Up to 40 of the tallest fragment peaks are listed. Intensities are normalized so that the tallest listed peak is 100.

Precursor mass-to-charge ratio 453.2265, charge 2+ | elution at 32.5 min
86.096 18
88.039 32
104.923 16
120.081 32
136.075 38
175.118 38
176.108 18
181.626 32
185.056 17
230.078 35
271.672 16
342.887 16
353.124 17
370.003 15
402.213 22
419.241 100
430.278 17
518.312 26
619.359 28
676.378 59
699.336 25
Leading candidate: NDGTVPFR (0.99)
Mods: none
Chemical formula: C39H60N12O13
Share of listed intensity explained: 60%
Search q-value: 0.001
Stretches of unproven order: N1-D2, P6-F7
Peak labels:
88.039  imm D
120.081  imm F
175.118  y1
230.078  b2
402.213  y3-NH3
419.241  y3
518.312  y4
619.359  y5
676.378  y6

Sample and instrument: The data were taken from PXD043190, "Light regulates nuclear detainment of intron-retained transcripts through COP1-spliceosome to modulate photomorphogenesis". Sampled organism(s): Arabidopsis thaliana. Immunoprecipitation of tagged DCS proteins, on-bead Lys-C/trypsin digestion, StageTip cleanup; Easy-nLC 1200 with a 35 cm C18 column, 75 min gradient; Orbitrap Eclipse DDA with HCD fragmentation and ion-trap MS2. Recorded for this sample: genotype: DCS2 overexpression (YFP tag); treatment: immunoprecipitation bait DCS2 (YFP tag). Proteins were cut into peptides with trypsin. Ion dissociation was performed by HCD.